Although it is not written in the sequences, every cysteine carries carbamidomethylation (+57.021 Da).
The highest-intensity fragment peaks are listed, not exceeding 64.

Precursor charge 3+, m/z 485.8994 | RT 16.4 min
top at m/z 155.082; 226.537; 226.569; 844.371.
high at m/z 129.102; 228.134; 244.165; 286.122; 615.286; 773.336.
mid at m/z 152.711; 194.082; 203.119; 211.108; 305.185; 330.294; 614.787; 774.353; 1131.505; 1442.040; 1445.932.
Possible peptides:
- VQPGMVAGCNHSAK (confidence 90%)
Calculated mass: 1454.6759 Da
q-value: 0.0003
Source protein: 4-hydroxy-tetrahydrodipicolinate reductase (SAMN02745226_00313, A0A1M7RXJ2)
Taxon: Fervidobacterium gondwanense
Assigned peaks:
ion	m/z
y1-18	129.102
b2-17	211.108
b2	228.134
int PGM	286.122
y3	305.185
y12(2+)	614.787
y12(2+) isotope	615.286
y7	773.336
y8	844.371
y11	1131.505

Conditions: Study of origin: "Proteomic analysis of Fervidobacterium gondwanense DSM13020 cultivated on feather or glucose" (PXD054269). The sample originates from Fervidobacterium gondwanense DSM 13020. Experimental condition: strain: DSM 13020; genome: CP126501. The peptides come from proteins digested with trypsin. Which instrument? Orbitrap Exploris 480.